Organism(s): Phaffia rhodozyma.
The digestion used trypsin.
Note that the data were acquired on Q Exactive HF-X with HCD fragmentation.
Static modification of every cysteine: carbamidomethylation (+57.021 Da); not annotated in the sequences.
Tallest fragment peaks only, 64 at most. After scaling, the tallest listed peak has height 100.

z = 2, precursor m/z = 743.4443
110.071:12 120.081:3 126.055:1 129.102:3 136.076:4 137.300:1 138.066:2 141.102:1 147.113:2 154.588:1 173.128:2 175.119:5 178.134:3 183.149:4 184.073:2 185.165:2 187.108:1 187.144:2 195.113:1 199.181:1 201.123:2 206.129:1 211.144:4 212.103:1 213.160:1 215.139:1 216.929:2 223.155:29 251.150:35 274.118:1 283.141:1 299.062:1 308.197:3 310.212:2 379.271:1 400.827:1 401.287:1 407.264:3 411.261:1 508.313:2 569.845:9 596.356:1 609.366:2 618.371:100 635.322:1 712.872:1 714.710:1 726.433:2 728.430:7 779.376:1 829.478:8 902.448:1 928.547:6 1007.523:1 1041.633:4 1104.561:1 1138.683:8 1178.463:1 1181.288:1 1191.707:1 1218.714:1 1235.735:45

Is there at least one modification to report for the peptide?
Nope.

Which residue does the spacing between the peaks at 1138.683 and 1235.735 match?
Observed difference: 97.052. Matching residue: proline (P). Residue mass: 97.053.

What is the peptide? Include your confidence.
HLPPLVTPTEILR
Estimated confidence: near certain, 99%
Alternative assignments: nothing close

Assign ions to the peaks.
{"y1": 175.12, "y3": 401.29, "y6": 728.43, "y7": 829.48, "y8": 928.55, "y9": 1041.63, "y10": 1138.68, "y10^2": 569.85, "y11": 1235.74, "y11^2": 618.37, "b2": 251.15, "y11-NH3": 1218.71, "y11-H2O^2": 609.37, "a2": 223.16, "internal-VT-CO": 173.13, "internal-LP-CO": 183.15, "internal-LV-CO": 185.17, "internal-PP": 195.11, "internal-VT": 201.12, "internal-LP": 211.14, "internal-LV": 213.16, "internal-LPP": 308.20, "internal-PLV": 310.21, "internal-PPLV": 407.26, "internal-PLVT": 411.26, "internal-PPLVT": 508.31, "imm(H)": 110.07}